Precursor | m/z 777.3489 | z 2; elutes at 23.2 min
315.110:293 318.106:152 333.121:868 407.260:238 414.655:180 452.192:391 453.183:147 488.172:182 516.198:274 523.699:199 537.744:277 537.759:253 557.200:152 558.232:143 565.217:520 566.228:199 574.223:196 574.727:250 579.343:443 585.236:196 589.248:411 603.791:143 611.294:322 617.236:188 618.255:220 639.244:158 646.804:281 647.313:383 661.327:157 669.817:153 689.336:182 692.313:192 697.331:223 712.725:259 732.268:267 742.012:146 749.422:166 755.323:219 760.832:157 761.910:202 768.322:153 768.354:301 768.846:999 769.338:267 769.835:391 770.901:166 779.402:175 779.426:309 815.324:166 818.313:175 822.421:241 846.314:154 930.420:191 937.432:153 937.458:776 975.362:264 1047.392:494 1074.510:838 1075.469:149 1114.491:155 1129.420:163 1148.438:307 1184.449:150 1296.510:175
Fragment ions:
407.260,y3
579.343,y5
822.421,y7
937.458,y8
1074.510,y9
537.759,y9++
611.294,y10++
646.804,y11++
697.331,y12++
333.121,b3
617.236,b5
732.268,b6
846.314,b7
975.362,b8
488.172,b8++
523.699,b9++
574.223,b10++
315.110,b3-H2O
414.655,b7-H2O++
1129.420,b10-H2O
565.217,b10-H2O++
639.244,b11-NH3++
589.248,a5
818.313,a7
768.354,parent-H2O++
768.846,parent-NH3++
574.727,b10++ M+1
Best hit: C[Carbamidomethyl]TAFHDNEATFLK, probability 99%
Modified residues: carbamidomethylation on C1 | Formula: C68H100N18O22S | Calculated monoisotopic mass: 1552.6980 Da | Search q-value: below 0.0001 | Measured neutral mass: 1552.683 Da | Termini: one end was not made by the enzyme | Stretches of unproven order: F11-K13

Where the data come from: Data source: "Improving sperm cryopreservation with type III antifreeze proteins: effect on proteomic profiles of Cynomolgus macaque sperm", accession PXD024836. Recorded for this sample: organism: Macaca fascicularis; material: sperm. The digesting enzyme was trypsin. Instrument used: timsTOF Pro.